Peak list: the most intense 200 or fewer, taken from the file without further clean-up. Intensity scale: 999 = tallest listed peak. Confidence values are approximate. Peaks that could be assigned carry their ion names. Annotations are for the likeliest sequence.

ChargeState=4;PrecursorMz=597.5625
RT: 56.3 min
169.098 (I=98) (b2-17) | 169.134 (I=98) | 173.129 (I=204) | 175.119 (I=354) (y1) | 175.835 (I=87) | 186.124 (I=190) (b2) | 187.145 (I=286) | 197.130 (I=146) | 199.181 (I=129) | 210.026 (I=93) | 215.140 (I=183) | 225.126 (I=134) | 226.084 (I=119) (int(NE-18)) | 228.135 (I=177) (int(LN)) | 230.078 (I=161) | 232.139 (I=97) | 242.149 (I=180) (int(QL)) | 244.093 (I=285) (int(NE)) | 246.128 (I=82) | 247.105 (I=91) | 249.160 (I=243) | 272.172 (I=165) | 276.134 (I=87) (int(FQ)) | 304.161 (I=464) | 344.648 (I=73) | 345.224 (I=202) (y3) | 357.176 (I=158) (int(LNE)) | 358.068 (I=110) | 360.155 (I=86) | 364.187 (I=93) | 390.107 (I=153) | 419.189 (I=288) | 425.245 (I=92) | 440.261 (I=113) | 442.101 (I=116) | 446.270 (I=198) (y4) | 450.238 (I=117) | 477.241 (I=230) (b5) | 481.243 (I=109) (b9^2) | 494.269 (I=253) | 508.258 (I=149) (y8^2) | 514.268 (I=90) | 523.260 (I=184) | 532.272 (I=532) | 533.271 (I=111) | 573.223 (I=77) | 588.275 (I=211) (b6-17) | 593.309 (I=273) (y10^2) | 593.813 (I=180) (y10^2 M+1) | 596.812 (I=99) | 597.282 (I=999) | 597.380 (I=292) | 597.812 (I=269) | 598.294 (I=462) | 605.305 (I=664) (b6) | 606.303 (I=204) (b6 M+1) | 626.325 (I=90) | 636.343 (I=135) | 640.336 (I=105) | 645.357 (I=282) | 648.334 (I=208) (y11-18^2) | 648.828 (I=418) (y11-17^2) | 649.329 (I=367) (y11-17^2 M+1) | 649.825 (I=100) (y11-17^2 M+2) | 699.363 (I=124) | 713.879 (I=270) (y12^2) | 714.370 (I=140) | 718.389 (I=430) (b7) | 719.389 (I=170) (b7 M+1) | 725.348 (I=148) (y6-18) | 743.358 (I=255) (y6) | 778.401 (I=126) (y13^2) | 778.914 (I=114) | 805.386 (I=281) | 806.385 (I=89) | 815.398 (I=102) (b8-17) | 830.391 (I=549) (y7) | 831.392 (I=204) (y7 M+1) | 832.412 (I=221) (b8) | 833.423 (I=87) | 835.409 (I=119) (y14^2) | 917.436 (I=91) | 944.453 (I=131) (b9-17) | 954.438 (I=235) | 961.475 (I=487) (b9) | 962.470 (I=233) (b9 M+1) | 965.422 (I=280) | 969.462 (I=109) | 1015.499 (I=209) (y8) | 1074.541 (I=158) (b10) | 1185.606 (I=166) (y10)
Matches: {"KGGSFQLNELQGLK(+57.02)SC(+57.02)HTGLR": "90%"}
Theoretical neutral mass: 2386.2176 Da
Share of listed intensity explained: 49%
Bond coverage: 14 of 20
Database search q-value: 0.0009
Protein match: Lactotransferrin (LTF, P02788)
Species: Homo sapiens
Order not fixed by the main ion series: K1-G2, G3-F5, G12-L13, C16-H17, G19-L20

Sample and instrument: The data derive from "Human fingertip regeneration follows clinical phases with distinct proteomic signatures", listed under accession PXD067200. The specimen is from Homo sapiens. Sample conditions: material: wound fluid; clinical group: fingertip amputation wound; treatment: silicone finger cap. The enzyme used for digestion was trypsin. The peptides were measured on Q Exactive HF.